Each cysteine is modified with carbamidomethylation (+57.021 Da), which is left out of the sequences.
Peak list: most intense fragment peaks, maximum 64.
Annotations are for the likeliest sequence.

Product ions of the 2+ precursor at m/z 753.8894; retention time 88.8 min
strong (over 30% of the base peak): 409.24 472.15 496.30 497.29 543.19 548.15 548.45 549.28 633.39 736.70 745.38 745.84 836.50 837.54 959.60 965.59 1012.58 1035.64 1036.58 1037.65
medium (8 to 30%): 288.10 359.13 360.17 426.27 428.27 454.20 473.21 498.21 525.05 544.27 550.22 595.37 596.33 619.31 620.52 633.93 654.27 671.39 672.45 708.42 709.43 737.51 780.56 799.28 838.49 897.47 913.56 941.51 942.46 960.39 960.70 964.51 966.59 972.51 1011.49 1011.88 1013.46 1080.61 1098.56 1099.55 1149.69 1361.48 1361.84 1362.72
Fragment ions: y3 = 409.24 | y4 = 496.30 | y5 = 595.37 | y6 = 708.42 | y8 = 836.50 | y9 = 964.51 | y10 = 1035.64 | b3 = 288.10 | b4 = 359.13 | b5 = 472.15 | b6 = 543.19 | b7 = 671.39 | b9 = 799.28 | b11 = 1011.49 | b12 = 1098.56 | b5-H2O = 454.20 | b7-NH3 = 654.27 | b12-H2O = 1080.61 | p-NH3(2+) = 745.84
Peptide: DGDALAQGALVSYVK (confidence 99%)
Calculated mass: 1505.7726 Da | Error: -5.5 ppm | Explained intensity: 31% | Bonds covered: 9 of 14 | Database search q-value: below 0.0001 | Taxon: Prymnesium parvum | Residues the ladder does not order: D1-D3, G8-A9, Y13-K15

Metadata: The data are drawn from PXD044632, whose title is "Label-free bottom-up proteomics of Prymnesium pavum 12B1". The sample analysed here came from Prymnesium parvum. Sample conditions: strain: 12B1; material: lyophilized cell pellet; extract: tryptic peptides (urea/SDS lysate). Digestion: trypsin. Run on Orbitrap Fusion, fragmented with CID. Fragment tolerance: 0.5 m/z.